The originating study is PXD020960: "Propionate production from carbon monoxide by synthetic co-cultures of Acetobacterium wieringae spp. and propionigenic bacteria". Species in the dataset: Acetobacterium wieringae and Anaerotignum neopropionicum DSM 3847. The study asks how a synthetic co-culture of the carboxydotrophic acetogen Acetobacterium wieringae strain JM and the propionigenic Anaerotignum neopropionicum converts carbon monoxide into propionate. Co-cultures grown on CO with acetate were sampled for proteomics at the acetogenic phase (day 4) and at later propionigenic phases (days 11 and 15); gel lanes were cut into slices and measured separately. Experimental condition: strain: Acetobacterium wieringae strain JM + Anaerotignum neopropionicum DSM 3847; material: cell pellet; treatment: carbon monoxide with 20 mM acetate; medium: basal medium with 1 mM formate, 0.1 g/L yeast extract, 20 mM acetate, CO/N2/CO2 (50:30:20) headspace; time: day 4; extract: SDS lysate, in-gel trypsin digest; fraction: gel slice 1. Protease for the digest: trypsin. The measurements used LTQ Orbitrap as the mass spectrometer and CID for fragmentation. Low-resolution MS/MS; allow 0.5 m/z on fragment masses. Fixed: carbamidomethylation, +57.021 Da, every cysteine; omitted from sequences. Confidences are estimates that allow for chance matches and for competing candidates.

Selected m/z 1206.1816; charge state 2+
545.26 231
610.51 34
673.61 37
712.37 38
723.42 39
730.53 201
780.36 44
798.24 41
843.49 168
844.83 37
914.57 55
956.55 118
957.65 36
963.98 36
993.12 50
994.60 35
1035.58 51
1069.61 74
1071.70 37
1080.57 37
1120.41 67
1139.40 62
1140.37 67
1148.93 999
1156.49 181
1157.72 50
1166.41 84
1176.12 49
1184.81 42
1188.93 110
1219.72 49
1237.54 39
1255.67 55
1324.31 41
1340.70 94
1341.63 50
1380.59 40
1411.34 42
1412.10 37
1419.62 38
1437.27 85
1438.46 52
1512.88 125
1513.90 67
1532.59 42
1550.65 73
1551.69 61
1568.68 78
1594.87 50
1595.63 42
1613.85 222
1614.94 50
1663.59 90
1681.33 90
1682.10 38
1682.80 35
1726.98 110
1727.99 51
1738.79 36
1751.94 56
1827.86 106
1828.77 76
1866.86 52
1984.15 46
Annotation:
545.26 → y5
712.37 → y7-H2O
730.53 → y7
780.36 → b9-H2O
843.49 → y8
914.57 → y18²⁺
956.55 → y9
957.65 → y9 isotope
963.98 → y19²⁺
1069.61 → y10
1148.93 → y24²⁺
1156.49 → y11 or a13
1166.41 → b13-H2O
1237.54 → b14-H2O
1255.67 → b14
1340.70 → y13
1341.63 → y13 isotope
1512.88 → y15
1513.90 → y15 isotope
1568.68 → b17
1613.85 → y16
1614.94 → y16 isotope
1726.98 → y17
1727.99 → y17 isotope
1738.79 → b19
1827.86 → y18
1828.77 → y18 isotope
1866.86 → b20
1984.15 → y20
Possible identities:
- DGPSAGVTLTTALASLILGKPVDSK | 0.99
Mass error: +6.9 ppm | Explained intensity: 66% | Backbone bonds with an ion: 15 of 24 | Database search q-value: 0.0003 | Observed mass: 2410.349 Da | Order taken from the database: G2-A5, T11-A12, L13-A14, P21-K25